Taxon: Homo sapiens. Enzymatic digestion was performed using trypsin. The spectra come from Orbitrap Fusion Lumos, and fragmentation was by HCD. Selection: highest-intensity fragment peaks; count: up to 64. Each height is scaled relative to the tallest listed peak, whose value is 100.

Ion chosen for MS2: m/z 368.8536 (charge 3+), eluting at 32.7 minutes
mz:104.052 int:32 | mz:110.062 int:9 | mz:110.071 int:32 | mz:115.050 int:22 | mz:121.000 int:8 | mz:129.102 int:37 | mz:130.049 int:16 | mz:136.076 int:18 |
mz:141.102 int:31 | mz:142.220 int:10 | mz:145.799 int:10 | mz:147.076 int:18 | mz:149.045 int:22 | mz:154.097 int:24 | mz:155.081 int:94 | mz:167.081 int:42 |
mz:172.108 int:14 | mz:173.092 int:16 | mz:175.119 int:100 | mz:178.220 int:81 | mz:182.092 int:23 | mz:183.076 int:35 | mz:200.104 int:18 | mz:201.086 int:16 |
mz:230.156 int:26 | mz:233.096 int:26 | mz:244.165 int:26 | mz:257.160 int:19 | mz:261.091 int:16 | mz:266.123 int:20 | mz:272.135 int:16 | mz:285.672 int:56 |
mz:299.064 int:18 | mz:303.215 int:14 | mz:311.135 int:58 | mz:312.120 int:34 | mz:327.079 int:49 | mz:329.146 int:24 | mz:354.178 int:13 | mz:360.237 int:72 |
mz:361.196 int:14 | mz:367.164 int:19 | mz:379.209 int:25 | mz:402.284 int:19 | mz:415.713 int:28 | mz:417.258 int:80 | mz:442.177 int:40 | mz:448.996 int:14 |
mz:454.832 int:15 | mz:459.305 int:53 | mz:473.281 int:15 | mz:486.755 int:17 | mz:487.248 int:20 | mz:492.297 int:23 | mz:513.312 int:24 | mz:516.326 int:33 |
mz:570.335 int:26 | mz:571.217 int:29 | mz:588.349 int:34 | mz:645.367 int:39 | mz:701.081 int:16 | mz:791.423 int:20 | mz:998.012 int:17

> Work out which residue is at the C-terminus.
Arginine (R)

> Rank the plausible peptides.
QAEMEVK(+114.04)R (99%)

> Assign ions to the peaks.
mz,ion
104.052,immonium M
172.108,a2
175.119,y1
182.092,b2-H2O
183.076,b2-NH3
200.104,b2
311.135,b3-H2O
312.120,b3-NH3
329.146,b3
417.258,y2
442.177,b4-H2O
516.326,y3
571.217,b5-H2O
645.367,y4

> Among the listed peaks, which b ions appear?
b2 and b3.

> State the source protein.
UBX domain-containing protein 4 (UBXN4, Q92575), residues 302 to 309.